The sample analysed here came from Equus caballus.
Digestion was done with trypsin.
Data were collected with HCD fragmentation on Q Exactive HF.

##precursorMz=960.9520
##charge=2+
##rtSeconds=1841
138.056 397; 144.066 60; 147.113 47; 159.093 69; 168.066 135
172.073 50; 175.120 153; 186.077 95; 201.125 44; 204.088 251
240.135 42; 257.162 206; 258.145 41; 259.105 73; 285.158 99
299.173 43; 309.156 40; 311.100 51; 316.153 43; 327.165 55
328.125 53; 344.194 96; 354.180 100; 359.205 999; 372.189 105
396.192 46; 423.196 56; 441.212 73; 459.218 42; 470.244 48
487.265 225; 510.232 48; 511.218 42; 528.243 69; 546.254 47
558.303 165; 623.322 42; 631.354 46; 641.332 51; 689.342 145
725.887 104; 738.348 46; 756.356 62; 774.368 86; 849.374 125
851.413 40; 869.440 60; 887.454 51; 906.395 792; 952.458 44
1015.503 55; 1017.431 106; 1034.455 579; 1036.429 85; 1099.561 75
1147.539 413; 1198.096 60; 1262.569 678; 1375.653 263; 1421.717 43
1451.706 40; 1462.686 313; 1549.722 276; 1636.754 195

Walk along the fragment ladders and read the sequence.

With a charge of 2+, the precursor at m/z 960.9520 amounts to 1919.889 Da as a neutral molecule.

Starting from water plus a proton (19.018), the y series reads from the C-terminus:
y1 175.120: +156.102 = R
y3 359.205: +184.085 = possibly P + S (order not shown)
y4 487.265: +128.060 = Q
y5 558.303: +71.038 = A
y6 689.342: +131.039 = M
y7 849.374: +160.032 = C(+57.02)
y8 906.395: +57.021 = G
y9 1034.455: +128.060 = Q
y10 1147.539: +113.084 = L/I
y11 1262.569: +115.030 = D
y12 1375.653: +113.084 = L/I
y13 1462.686: +87.033 = S
y14 1549.722: +87.036 = S
y15 1636.754: +87.032 = S
Interval from the last y ion to the full peptide (MH+): 284.14 = possibly F + H, or Q + R (order not shown)

b series (read from the N-terminus; start 1.007, a proton):
b? 172.073: +171.066 = possibly G + N (order not shown)
b? 285.158: +113.085 = L/I
b? 372.189: +87.031 = S
b? 459.218: +87.029 = S
b? 546.254: +87.036 = S
b? 774.368: +228.114 = possibly D + L/I, or E + V (order not shown)
b? 887.454: +113.086 = L/I
b? 1015.503: +128.049 = Q

From these steps alone: (171.066 Da)LSSSLDLQGC[Carbamidomethyl]MAQ(184.085 Da)R. Any L could be I.

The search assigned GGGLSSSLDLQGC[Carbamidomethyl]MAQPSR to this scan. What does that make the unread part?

GGG accounts for the 171.066 gap (calc. 171.064).
PS accounts for the 184.085 gap (calc. 184.085).
Calculated mass 1919.883 Da; observed 1919.889 Da.

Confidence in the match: firm
Peak labels: 175.120 is y1; 359.205 is y3; 487.265 is y4; 558.303 is y5; 689.342 is y6; 849.374 is y7; 906.395 is y8; 1034.455 is y9; 1147.539 is y10; 1262.569 is y11; 1375.653 is y12; 1462.686 is y13; 1549.722 is y14; 1636.754 is y15; 172.073 is b3; 285.158 is b4; 372.189 is b5; 459.218 is b6; 546.254 is b7; 774.368 is b9; 887.454 is b10; 1015.503 is b11; 1017.431 is y9-NH3; 354.180 is b5-H2O; 441.212 is b6-H2O; 528.243 is b7-H2O; 641.332 is b8-H2O; 756.356 is b9-H2O; 869.440 is b10-H2O; 257.162 is a4; 344.194 is a5; 201.125 is internal LS; 240.135 is internal GLS-H2O; 258.145 is internal GLS; 299.173 is internal LQG; 316.153 is internal SLD